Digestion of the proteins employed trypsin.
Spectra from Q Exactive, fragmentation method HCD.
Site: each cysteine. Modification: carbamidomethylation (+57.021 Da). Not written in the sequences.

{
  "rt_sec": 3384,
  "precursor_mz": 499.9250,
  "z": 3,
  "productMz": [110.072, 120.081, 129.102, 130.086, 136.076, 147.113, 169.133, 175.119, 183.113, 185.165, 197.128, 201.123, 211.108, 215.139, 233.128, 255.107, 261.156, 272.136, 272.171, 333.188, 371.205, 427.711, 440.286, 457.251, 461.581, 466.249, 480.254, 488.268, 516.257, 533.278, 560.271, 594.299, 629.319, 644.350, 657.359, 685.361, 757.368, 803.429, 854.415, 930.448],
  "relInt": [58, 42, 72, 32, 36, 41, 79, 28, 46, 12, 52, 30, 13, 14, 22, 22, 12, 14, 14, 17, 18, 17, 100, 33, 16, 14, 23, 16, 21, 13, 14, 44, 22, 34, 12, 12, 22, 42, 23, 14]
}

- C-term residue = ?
  R, arginine.

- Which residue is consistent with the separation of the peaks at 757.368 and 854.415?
  Gap of 97.047 observed, consistent with residue mass 97.053 for proline (P).

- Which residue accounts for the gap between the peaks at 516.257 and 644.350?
  Observed 128.093, residue mass 128.095, matched to lysine (K).

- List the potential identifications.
  DRPFKPYNFSAR
How sure: firm

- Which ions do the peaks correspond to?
  * 594.299 = y5
* 120.081 = F immonium
* 136.076 = Y immonium
* 644.350 = b5
* 175.119 = y1
* 480.254 = y4
* 854.415 = y7
* 255.107 = b2-NH3
* 757.368 = y6
* 516.257 = b4
* 371.205 = b6++
* 427.711 = y7++
* 333.188 = y3
* 461.581 = y11+++
* 272.136 = b2